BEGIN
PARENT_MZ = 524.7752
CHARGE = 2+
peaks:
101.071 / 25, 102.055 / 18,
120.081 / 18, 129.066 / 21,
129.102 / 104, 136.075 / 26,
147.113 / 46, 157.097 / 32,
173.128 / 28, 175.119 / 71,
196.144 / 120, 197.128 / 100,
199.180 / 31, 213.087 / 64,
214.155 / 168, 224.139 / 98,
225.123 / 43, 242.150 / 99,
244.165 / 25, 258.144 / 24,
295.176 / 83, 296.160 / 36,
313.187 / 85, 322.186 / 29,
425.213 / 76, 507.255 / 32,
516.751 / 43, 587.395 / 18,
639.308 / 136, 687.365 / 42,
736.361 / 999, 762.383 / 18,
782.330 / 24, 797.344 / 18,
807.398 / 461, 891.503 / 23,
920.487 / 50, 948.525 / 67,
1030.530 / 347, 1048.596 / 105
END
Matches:
1) QLAPDVSYR (prob. 99%)
Modified residues: none; Elemental formula: C46H73N13O15; Theoretical neutral mass: 1047.5349 Da; Mass error: +0.9 ppm; Intensity explained: 66%; Bond coverage: 6 of 8; Neutral mass: 1047.536 Da; Stretches of unproven order: D5-V6, S7-Y8
Interpreted peaks: y1 (175.119) | y3 (425.213) | y5 (639.308) | y6 (736.361) | y7 (807.398) | y8 (920.487) | b2 (242.150) | b3 (313.187) | b2-H2O (224.139) | b2-NH3 (225.123) | b3-H2O (295.176) | b3-NH3 (296.160) | b5-H2O (507.255) | a1 (101.071) | a2 (214.155) | internal PD (213.087) | imm Y (136.075)

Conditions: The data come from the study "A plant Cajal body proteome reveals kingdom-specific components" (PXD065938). Sample source (organism): Nicotiana benthamiana. Sample conditions: material: leaf nuclear fractions and isolated Cajal bodies; extract: fluorescence-activated sorted nuclei and particles, crosslink reversed; method: label-free, Orbitrap Exploris 480, top20 HCD; pooled peak list. Peptides were produced with trypsin as the protease. Where isotope peaks gave a fragment's charge, it was converted to its singly charged m/z.